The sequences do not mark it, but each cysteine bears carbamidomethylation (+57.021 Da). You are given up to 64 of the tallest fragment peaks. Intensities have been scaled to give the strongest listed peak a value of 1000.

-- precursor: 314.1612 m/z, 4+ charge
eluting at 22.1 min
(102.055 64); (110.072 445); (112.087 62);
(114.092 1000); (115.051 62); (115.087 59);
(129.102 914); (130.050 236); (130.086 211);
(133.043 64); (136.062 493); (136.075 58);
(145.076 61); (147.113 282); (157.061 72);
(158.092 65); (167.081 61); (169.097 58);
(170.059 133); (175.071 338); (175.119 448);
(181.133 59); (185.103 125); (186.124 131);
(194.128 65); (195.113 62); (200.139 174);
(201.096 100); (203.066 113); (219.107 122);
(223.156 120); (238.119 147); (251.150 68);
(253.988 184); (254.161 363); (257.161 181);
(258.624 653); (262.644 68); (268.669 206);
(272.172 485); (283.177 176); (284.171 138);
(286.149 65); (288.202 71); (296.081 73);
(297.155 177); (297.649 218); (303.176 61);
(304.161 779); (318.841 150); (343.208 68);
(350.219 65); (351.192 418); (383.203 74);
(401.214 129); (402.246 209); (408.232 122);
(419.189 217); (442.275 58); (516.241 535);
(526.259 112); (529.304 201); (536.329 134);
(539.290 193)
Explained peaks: [(175.119, "y1 +R"), (304.161, "y2 +E"), (419.189, "y3 +D"), (516.241, "y4 +P"), (258.624, "y4^2"), (318.841, "y8^3"), (351.192, "y9^3 +P"), (203.066, "b2 +DS"), (158.092, "y1-NH3"), (286.149, "y2-H2O"), (175.071, "a2"), (283.177, "int. PGK"), (408.232, "int. PRPG"), (536.329, "int. PRPGK"), (102.055, "imm(E)"), (112.087, "imm(R-NH3)")]
Peptide call: DSPRPGKPDER - almost certain
Modifications: none; Mass error: -0.3 ppm; Intensity explained: 33%; Organism: Homo sapiens; Precursor neutral mass: 1252.616 Da; Order not fixed by the main ion series: D1-S2, R4-K7

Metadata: Sample source (organism): Homo sapiens. Conditions of this sample: material: colorectal tissue, microdissected cells (FFPE); clinical group: normal mucosa. Digestion: trypsin. Peptide fragmentation: HCD.